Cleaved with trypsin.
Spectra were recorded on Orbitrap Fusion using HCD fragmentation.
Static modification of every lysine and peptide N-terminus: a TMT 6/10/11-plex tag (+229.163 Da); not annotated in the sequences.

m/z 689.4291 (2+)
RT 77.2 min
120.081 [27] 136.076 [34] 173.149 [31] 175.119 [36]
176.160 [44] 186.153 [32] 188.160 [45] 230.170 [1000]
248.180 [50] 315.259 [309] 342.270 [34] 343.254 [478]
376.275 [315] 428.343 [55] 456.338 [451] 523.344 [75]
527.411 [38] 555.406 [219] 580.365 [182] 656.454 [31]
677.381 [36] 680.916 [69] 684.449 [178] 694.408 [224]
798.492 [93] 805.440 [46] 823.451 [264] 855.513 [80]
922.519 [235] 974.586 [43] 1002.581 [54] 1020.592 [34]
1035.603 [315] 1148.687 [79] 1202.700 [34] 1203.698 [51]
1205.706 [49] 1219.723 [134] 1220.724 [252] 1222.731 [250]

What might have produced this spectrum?
ILVENGFK (near certain, 99%)

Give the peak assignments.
{"immonium F": 120.081, "cleaved tag": 230.170, "a1": 315.259, "b1": 343.254, "y1": 376.275, "a2": 428.343, "b2": 456.338, "y2": 523.344, "a3": 527.411, "b3": 555.406, "y3": 580.365, "a4": 656.454, "y4-NH3": 677.381, "parent-NH3^2+": 680.916, "b4": 684.449, "y4": 694.408, "b5": 798.492, "y5-H2O": 805.440, "y5": 823.451, "b6": 855.513, "y6": 922.519, "a7": 974.586, "b7": 1002.581, "y7": 1035.603}

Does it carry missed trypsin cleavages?
Zero missed sites.

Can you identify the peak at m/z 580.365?
The peak at m/z 580.365 is assigned to y3, which represents the last 3 residues (GFK), charge 1+.

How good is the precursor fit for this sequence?
Theoretical m/z = 689.4289, thus error = +0.2 ppm.